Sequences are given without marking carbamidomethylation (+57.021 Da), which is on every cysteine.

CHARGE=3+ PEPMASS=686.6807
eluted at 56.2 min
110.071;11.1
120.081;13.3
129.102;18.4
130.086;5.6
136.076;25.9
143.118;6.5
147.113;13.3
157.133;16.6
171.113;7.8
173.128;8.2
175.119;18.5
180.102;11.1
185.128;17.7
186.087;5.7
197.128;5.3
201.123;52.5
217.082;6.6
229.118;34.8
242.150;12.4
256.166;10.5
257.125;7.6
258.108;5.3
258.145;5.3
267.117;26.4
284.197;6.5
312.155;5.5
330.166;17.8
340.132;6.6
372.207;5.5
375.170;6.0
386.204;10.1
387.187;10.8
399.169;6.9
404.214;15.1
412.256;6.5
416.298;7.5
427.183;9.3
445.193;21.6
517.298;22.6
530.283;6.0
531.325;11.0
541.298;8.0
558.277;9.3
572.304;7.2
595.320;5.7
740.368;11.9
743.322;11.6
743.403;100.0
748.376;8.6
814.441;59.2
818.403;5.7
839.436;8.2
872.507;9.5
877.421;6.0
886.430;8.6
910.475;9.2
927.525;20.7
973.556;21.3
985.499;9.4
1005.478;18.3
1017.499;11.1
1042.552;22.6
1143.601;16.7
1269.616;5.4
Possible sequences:
1. LM[Oxidation]NISTIGSSQAVADELHR - fairly confident
Elemental formula: C85H144N26O31S
Monoisotopic mass: 2057.0212 Da
Mass error: -0.4 ppm
Order not fixed by the main ion series: L1-N3, I4-I7, G8-Q11, A14-H18
Assigned peaks:
110.071;11.1 imm H
120.081;13.3 ?
129.102;18.4 ?
130.086;5.6 ?
136.076;25.9 ?
143.118;6.5 ?
147.113;13.3 ?
157.133;16.6 ?
171.113;7.8 ?
173.128;8.2 ?
175.119;18.5 y1
180.102;11.1 ?
185.128;17.7 ?
186.087;5.7 ?
197.128;5.3 b2-CH4SO
201.123;52.5 ?
217.082;6.6 ?
229.118;34.8 ?
242.150;12.4 ?
256.166;10.5 ?
257.125;7.6 ?
258.108;5.3 ?
258.145;5.3 ?
267.117;26.4 ?
284.197;6.5 ?
312.155;5.5 ?
330.166;17.8 ?
340.132;6.6 ?
372.207;5.5 ?
375.170;6.0 b3
386.204;10.1 ?
387.187;10.8 ?
399.169;6.9 ?
404.214;15.1 ?
412.256;6.5 ?
416.298;7.5 ?
427.183;9.3 ?
445.193;21.6 ?
517.298;22.6 ?
530.283;6.0 ?
531.325;11.0 ?
541.298;8.0 ?
558.277;9.3 ?
572.304;7.2 ?
595.320;5.7 ?
740.368;11.9 y6
743.322;11.6 ?
743.403;100.0 ?
748.376;8.6 ?
814.441;59.2 ?
818.403;5.7 ?
839.436;8.2 y7
872.507;9.5 ?
877.421;6.0 ?
886.430;8.6 ?
910.475;9.2 y8
927.525;20.7 ?
973.556;21.3 ?
985.499;9.4 ?
1005.478;18.3 ?
1017.499;11.1 ?
1042.552;22.6 ?
1143.601;16.7 ?
1269.616;5.4 y12
Likely also present: DLTDLAPDDLKR (2+, m/z 686.36): b2 229.118; b3 330.166; y3 416.298; b4 445.193; y4 531.325; b5 558.277; y6 743.403; y7 814.441; y8 927.525; y9 1042.552; y10 1143.601

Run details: The proteins had been digested by trypsin. The instrument was Orbitrap Exploris 480, and the fragmentation method was HCD.